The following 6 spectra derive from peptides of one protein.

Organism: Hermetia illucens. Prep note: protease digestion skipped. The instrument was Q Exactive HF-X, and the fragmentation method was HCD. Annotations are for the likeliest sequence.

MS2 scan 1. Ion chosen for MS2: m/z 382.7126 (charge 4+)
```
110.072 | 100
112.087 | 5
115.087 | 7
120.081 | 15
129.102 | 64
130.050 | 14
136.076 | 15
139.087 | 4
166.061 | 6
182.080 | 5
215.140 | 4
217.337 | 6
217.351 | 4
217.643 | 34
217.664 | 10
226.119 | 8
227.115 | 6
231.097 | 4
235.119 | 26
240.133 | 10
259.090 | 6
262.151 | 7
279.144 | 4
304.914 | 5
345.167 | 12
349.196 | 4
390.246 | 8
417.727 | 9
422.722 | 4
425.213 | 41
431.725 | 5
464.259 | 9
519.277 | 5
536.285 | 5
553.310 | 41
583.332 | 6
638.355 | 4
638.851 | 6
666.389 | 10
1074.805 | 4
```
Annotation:
mz,ion
182.080,y1
425.213,y3
553.310,y4
666.389,y5
390.246,y6²⁺
519.277,y8²⁺
583.332,y9²⁺
464.259,y11³⁺
235.119,b2
431.725,b7²⁺
536.285,y4-NH3
638.355,y10-H2O²⁺
638.851,y10-NH3²⁺
345.167,b3-H2O
422.722,b7-H2O²⁺
226.119,int. PQ
231.097,int. EE-CO
259.090,int. EE
110.072,imm. H
112.087,imm. R-NH3
136.076,imm. Y
Peptide matches:
1. HPQKEELIKSRY	almost certain, 99%

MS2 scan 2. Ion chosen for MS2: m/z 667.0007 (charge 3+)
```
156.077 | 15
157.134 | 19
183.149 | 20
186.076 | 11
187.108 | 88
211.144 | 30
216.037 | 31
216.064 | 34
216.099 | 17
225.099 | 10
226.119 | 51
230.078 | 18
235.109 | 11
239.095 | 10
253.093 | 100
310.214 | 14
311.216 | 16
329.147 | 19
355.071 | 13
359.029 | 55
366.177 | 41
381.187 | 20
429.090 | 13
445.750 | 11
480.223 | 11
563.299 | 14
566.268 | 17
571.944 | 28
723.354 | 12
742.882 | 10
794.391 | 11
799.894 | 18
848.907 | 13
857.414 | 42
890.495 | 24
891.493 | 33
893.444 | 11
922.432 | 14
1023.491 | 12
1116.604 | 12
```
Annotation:
mz,ion
187.108,y2
253.093,b2
366.177,b3
480.223,b4
723.354,b6
794.391,b7
922.432,b8
1023.491,b9
742.882,b13²⁺
799.894,b14²⁺
857.414,b15²⁺
848.907,b15-NH3²⁺
225.099,a2
230.078,int. ND
235.109,int. SF
329.147,int. VND
Peptide matches:
1. DHINKDAQTKSFVNDVAP	almost certain, 99%

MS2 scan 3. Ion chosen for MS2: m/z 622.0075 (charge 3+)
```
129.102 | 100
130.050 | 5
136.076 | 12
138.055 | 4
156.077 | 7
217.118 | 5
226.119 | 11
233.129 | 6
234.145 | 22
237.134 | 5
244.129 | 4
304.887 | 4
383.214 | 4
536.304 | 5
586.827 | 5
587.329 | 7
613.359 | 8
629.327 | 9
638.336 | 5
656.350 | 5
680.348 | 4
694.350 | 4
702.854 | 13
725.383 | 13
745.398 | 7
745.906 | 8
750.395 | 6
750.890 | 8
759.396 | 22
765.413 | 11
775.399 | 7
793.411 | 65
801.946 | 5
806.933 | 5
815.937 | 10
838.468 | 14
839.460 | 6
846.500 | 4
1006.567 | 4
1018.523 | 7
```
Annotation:
mz,ion
234.145,y2
846.500,y7
536.304,y9²⁺
656.350,b5
793.411,b6
1018.523,b8
638.336,b10²⁺
702.854,b11²⁺
759.396,b12²⁺
815.937,b13²⁺
217.118,y2-NH3
775.399,b6-H2O
629.327,b10-H2O²⁺
694.350,b11-NH3²⁺
750.395,b12-H2O²⁺
750.890,b12-NH3²⁺
806.933,b13-H2O²⁺
765.413,a6
226.119,int. PQ
725.383,int. PQKEEL
Peptide matches:
1. EWIRAHPQKEELIKS	almost certain, 99%

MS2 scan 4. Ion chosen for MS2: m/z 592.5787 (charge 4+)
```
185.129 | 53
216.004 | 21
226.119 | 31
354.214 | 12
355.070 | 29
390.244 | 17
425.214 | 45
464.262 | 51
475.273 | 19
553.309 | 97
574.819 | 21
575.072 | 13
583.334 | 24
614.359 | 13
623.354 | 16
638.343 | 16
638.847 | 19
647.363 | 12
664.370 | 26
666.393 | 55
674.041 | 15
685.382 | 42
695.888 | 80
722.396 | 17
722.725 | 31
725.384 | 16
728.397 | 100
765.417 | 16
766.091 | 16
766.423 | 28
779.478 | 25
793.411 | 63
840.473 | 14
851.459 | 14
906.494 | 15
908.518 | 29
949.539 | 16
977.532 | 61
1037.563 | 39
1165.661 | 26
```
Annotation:
mz,ion
425.214,y3
553.309,y4
666.393,y5
779.478,y6
390.244,y6²⁺
908.518,y7
1037.563,y8
1165.661,y9
583.334,y9²⁺
647.363,y10²⁺
695.888,y11²⁺
464.262,y11³⁺
623.354,y15³⁺
685.382,y16³⁺
728.397,y17³⁺
766.091,y18³⁺
185.129,b2
840.473,b7
977.532,b8
851.459,b14²⁺
574.819,y9-NH3²⁺
638.847,y10-NH3²⁺
949.539,a8
226.119,int. PQ
354.214,int. PQK
725.384,int. PQKEEL
766.423,y18³⁺ 13C
Peptide matches:
1. ALEWIRAHPQKEELIKSRY	almost certain, 99%

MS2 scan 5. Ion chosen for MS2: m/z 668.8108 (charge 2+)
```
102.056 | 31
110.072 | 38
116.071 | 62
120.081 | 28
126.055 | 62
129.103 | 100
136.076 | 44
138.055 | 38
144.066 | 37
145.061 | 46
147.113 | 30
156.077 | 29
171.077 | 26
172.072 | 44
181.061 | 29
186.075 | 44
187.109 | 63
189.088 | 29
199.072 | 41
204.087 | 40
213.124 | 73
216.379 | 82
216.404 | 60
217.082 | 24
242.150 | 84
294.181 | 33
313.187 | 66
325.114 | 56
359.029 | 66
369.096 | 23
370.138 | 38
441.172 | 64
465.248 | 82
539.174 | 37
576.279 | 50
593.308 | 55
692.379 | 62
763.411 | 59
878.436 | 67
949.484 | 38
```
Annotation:
mz,ion
147.113,y1
294.181,y2
465.248,y4
593.308,y5
692.379,y6
763.411,y7
878.436,y8
949.484,y9
217.082,b2
129.103,y1-H2O
576.279,y5-NH3
199.072,b2-H2O
370.138,b4-H2O
441.172,b5-H2O
102.056,a1
189.088,a2
120.081,imm. F
Peptide matches:
1. ESGNADAVQGNFK	almost certain, 99%

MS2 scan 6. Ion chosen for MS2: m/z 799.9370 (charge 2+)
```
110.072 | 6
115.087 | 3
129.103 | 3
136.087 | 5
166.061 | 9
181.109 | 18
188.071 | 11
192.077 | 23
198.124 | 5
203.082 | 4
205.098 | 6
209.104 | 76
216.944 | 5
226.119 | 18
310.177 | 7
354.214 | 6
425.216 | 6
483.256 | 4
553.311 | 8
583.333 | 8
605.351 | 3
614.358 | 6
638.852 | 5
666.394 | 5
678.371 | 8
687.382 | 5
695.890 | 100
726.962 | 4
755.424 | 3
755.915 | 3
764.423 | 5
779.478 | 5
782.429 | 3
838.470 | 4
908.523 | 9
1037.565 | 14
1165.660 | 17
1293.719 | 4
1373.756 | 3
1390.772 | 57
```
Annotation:
mz,ion
425.216,y3
553.311,y4
666.394,y5
779.478,y6
908.523,y7
1037.565,y8
1165.660,y9
583.333,y9²⁺
1293.719,y10
1390.772,y11
695.890,y11²⁺
764.423,y12²⁺
209.104,b2
638.852,y10-NH3²⁺
1373.756,y11-NH3
687.382,y11-NH3²⁺
181.109,a2
198.124,int. PQ-CO
226.119,int. PQ
354.214,int. PQK
483.256,int. PQKE
110.072,imm. H
Peptide matches:
1. AHPQKEELIKSRY	almost certain, 99%

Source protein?
Uncharacterized protein (HERILL_LOCUS5471, A0A7R8UKB6).

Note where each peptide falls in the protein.
DHINKDAQTKSFVNDVAP (17-34), ESGNADAVQGNFK (52-64), ALEWIRAHPQKEELIKSRY (104-122), EWIRAHPQKEELIKS (106-120), AHPQKEELIKSRY (110-122), HPQKEELIKSRY (111-122).

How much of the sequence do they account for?
Covered residues: 50/122 (41%).